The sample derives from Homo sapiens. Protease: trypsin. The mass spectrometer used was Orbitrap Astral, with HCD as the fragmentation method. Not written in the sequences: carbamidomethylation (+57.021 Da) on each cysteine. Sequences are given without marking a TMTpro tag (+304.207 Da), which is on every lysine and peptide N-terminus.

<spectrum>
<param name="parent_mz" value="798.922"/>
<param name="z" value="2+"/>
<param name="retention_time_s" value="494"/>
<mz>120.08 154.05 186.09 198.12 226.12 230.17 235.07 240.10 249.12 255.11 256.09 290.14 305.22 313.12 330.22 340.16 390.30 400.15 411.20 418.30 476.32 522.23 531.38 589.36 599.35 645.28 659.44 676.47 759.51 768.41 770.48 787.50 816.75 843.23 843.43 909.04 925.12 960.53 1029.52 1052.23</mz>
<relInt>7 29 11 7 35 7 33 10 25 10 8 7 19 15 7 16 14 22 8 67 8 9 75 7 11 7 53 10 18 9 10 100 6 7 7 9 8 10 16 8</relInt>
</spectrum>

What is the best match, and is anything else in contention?
  LIQQPQNASM(ox)F (99%)

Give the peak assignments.
m/z 313.12: y2
m/z 400.15: y3
m/z 418.30: b1
m/z 531.38: b2
m/z 659.44: b3
m/z 787.50: b4
m/z 249.12: y2-CH4SO
m/z 770.48: b4-NH3
m/z 390.30: a1
m/z 759.51: a4
m/z 186.09: int NA
m/z 198.12: int QP-CO
m/z 226.12: int QP
m/z 235.07: int SM(ox)
m/z 340.16: int PQN
m/z 411.20: int PQNA
m/z 120.08: imm. F
m/z 305.22: whole tag

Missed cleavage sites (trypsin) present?
Count: 0.

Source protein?
4-aminobutyrate aminotransferase, mitochondrial (ABAT, P80404), residues 115 to 125.

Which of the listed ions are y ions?
y2 and y3.